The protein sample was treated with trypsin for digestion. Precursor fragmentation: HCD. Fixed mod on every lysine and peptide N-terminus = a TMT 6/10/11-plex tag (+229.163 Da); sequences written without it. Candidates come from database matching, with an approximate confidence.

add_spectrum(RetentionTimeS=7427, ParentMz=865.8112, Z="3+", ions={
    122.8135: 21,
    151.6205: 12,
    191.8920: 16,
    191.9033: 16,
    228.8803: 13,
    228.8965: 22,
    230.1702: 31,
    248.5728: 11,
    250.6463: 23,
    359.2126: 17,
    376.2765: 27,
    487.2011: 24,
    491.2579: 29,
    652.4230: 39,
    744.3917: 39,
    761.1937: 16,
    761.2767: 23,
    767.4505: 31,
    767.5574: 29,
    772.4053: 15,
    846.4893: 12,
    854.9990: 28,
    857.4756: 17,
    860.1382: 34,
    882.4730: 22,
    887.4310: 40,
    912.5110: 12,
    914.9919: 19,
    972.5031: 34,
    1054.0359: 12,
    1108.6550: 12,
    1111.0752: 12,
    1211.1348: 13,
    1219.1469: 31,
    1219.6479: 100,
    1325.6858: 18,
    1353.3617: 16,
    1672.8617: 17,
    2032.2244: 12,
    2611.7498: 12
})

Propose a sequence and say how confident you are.
ELNADDQKDLIDDYIK (confidence 0.99)

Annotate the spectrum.
376.2765 y1 +K, 652.4230 y3 +YI, 767.4505 y4 +D, 882.4730 y5 +D, 1108.6550 y7 +LI, 854.9990 y10++ +QKD, 912.5110 y11++ +D, 359.2126 b1 +E, 772.4053 b5, 887.4310 b6 +D, 744.3917 b9++ +QKD, 857.4756 b11++ +LI, 914.9919 b12++ +D, 972.5031 b13++ +D, 1054.0359 b14++ +Y, 846.4893 y10-NH3++, 860.1382 precursor-NH3+++, 230.1702 tag ion